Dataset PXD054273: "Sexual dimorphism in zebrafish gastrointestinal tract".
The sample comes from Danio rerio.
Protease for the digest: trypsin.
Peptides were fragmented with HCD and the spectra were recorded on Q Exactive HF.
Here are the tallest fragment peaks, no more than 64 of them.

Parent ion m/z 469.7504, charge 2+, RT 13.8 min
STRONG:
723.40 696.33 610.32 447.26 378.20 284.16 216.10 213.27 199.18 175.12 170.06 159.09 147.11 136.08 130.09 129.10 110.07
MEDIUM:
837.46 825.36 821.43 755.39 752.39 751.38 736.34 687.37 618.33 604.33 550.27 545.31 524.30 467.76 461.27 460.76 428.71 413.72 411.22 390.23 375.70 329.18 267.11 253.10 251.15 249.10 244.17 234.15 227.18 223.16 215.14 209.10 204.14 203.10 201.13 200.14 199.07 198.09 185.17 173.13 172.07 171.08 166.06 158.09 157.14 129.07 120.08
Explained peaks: 147.11 -> y1 | 390.23 -> y4 | 447.26 -> y5 | 610.32 -> y6 | 723.40 -> y7 | 837.46 -> y8 | 216.10 -> b2 | 329.18 -> b3 | 129.10 -> y1-18 | 130.09 -> y1-17 | 198.09 -> b2-18 | 199.07 -> b2-17 | 136.08 -> imm Y
Assignment: TNLYGSGVK (prob. 99%)
Mods: none | Chemical formula: C41H67N11O14 | Observed mass: 937.486 Da | Order not fixed by the main ion series: S6-V8